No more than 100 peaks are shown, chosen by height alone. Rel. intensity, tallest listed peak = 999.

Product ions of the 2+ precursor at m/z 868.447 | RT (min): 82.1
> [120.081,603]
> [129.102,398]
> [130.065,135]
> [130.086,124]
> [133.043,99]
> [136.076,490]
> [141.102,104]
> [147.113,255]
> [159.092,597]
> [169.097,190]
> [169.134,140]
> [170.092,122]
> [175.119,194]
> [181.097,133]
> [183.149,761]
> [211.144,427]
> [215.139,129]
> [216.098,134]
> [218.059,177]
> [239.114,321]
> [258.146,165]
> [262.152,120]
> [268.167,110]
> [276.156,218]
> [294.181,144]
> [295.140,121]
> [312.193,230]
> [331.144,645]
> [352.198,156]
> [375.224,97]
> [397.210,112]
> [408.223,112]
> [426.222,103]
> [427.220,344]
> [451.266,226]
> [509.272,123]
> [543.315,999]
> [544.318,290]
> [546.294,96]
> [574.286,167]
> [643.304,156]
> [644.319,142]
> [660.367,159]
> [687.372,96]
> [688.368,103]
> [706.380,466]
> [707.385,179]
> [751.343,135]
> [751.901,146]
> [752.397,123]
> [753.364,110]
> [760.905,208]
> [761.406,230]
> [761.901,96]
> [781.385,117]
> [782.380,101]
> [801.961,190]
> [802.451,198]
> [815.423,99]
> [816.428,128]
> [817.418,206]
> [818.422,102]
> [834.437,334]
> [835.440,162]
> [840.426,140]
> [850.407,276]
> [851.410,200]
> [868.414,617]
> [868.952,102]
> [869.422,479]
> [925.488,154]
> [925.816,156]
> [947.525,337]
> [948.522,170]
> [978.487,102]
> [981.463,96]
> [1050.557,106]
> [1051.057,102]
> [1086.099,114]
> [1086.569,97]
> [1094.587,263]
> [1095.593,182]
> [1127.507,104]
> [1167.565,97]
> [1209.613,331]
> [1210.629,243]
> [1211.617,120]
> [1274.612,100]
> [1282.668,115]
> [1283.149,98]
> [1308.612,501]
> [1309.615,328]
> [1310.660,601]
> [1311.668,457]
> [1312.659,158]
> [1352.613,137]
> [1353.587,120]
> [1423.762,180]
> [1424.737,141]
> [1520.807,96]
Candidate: GGTPLTDFIQYPAVQ(deam)K (prob. 99%)
Modifications: deamidation on Q15 | Elemental formula: C80H122N18O25 | Monoisotopic mass: 1734.8829 Da | Intensity explained: 47% | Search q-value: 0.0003
Peak identities: F immonium = 120.081, y1-H2O = 129.102, y1-NH3 = 130.086, Y immonium = 136.076, y1 = 147.113, b3 = 216.098, y2-H2O = 258.146, int(PAV) = 268.167, y2 = 276.156, int(TPL-H2O) = 294.181, b4-H2O = 295.140, int(TPL) = 312.193, y3 = 375.224, int(PAVQ(deam)) = 397.210, b5-H2O = 408.223, int(PLTD) = 427.220, b6-H2O = 509.272, y5 = 543.315, y5 isotope = 544.318, int(PLTDF) = 574.286, int(PLTDFI) = 687.372, y6 = 706.380, y6 isotope = 707.385, y13-H2O 2+ = 751.901, y13-H2O 2+ isotope = 752.397, y13 2+ = 760.905, y13 2+ isotope = 761.406, y13 2+ 2nd isotope = 761.901, y7-NH3 = 817.418, y7-NH3 isotope = 818.422, y7 = 834.437, y7 isotope = 835.440, y8 = 947.525, y8 isotope = 948.522, y9 = 1094.587, y9 isotope = 1095.593, y10 = 1209.613, y11 = 1310.660, y11 isotope = 1311.668, y12 = 1423.762, y13 = 1520.807

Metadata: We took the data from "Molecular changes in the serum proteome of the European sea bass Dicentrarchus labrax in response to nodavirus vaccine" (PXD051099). Taxonomy: Dicentrarchus labrax. The protease used was trypsin. Acquisition instrument: Orbitrap Exploris 480.